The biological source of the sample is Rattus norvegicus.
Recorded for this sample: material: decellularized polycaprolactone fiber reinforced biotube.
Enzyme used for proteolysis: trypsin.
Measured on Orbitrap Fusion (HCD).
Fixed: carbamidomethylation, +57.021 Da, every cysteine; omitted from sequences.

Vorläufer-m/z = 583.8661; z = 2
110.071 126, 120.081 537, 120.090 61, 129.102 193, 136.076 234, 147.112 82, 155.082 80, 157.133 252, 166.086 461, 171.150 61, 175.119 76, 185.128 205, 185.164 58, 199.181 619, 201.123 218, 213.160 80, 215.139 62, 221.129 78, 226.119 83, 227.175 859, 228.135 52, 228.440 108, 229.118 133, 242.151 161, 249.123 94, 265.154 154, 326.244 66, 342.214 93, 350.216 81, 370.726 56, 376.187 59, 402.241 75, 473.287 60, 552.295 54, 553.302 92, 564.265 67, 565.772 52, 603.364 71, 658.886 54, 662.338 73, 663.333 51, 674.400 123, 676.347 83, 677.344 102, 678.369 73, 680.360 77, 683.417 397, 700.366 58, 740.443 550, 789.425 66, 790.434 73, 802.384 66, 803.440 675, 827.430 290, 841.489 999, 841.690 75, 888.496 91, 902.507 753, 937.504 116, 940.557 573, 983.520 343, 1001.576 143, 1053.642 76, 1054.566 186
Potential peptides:
1) LLVTGPLALNR - near certain
Intensity explained: 37%
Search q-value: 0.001
Precursor neutral mass: 1165.718 Da
Assigned peaks: y1 at 175.12, a2 at 199.18, b2 at 227.18, b3 at 326.24, y6^2 at 342.21, y7^2 at 370.73, y4 at 473.29, y6 at 683.42, y7 at 740.44, y8 at 841.49, y9 at 940.56, y10 at 1053.64